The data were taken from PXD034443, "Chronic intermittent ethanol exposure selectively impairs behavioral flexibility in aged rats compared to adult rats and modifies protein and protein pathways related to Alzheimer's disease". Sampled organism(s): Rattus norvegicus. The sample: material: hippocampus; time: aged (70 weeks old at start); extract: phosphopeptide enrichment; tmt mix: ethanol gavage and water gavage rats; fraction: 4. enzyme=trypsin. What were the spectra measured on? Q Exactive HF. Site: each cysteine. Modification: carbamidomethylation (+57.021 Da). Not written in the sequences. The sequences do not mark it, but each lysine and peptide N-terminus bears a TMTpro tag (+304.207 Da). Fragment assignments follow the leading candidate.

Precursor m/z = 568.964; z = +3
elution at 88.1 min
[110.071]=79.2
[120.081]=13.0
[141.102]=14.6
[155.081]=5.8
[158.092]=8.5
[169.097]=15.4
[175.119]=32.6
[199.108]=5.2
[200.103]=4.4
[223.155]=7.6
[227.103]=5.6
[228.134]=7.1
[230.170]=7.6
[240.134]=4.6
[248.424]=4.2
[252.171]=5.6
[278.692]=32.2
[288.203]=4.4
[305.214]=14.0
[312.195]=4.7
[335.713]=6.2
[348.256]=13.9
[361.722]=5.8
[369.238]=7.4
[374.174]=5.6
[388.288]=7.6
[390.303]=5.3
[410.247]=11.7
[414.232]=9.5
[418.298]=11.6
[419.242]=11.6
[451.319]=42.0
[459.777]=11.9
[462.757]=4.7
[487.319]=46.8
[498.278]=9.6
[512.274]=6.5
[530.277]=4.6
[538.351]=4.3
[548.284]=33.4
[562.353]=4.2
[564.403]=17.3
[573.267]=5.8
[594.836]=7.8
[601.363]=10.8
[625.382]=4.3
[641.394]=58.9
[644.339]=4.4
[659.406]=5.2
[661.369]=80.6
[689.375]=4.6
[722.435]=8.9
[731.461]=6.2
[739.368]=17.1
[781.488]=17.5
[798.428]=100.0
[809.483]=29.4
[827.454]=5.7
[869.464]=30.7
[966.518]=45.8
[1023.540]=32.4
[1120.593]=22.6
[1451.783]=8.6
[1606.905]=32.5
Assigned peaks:
  110.07 imm. H
  141.10 PA-CO internal
  155.08 PG internal
  158.09 y1-NH3
  169.10 PA internal
  175.12 y1
  288.20 y2
  305.21 intact tag
  374.17 LEM internal
  390.30 a1
  418.30 b1
  419.24 y3
  487.32 b2-H3PO4
  512.27 y9++
  530.28 y4-H2O
  548.28 y4
  594.84 b9-H3PO4++
  641.39 b4-H3PO4
  644.34 y5-NH3
  661.37 y5
  739.37 b4
  798.43 y6
  809.48 b6-H3PO4
  869.46 y7
  966.52 y8
  1023.54 y9
  1120.59 y10
Best match: LS[+79.9663]PGPAHLEMLR - 0.99
Formula: C66[13C]7H123N18[15N]2O22PS
Calculated mass: 1703.8755 Da
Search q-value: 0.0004
Observed mass: 1703.870 Da
Order not fixed by the main ion series: none